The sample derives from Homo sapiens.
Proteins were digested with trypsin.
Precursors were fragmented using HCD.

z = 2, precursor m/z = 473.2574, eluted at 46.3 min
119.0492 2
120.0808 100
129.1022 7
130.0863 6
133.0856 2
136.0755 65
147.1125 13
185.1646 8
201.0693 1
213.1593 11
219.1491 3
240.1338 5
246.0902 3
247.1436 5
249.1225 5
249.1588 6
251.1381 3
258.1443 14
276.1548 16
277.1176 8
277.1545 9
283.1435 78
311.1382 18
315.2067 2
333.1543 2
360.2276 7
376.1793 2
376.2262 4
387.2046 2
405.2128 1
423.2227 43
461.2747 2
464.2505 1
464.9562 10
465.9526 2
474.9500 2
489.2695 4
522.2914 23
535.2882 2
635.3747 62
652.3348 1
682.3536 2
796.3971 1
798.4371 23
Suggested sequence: FYLVFEK - secure, 99%
Modifications: none
Chemical formula: C49H68N8O11
Theoretical neutral mass: 944.5008 Da
Cleavages seen: 6 of 6
Order not fixed by the main ion series: none
Identified fragments:
119.0492 2 n/a
120.0808 100 imm F
129.1022 7 y1-H2O+
130.0863 6 y1-NH3+
133.0856 2 n/a
136.0755 65 imm Y
147.1125 13 y1+
185.1646 8 int. LV-CO
201.0693 1 n/a
213.1593 11 int. LV
219.1491 3 int. VF-CO
240.1338 5 n/a
246.0902 3 n/a
247.1436 5 int. VF
249.1225 5 int. FE-CO
249.1588 6 int. YL-CO
251.1381 3 n/a
258.1443 14 y2-H2O+
276.1548 16 y2+
277.1176 8 int. FE
277.1545 9 int. YL
283.1435 78 a2+
311.1382 18 b2+
315.2067 2 n/a
333.1543 2 n/a
360.2276 7 int. LVF
376.1793 2 n/a
376.2262 4 n/a
387.2046 2 n/a
405.2128 1 y3-H2O+
423.2227 43 y3+
461.2747 2 n/a
464.2505 1 p-H2O++
464.9562 10 n/a
465.9526 2 n/a
474.9500 2 n/a
489.2695 4 int. LVFE
522.2914 23 y4+
535.2882 2 n/a
635.3747 62 y5+
652.3348 1 n/a
682.3536 2 n/a
796.3971 1 n/a
798.4371 23 y6+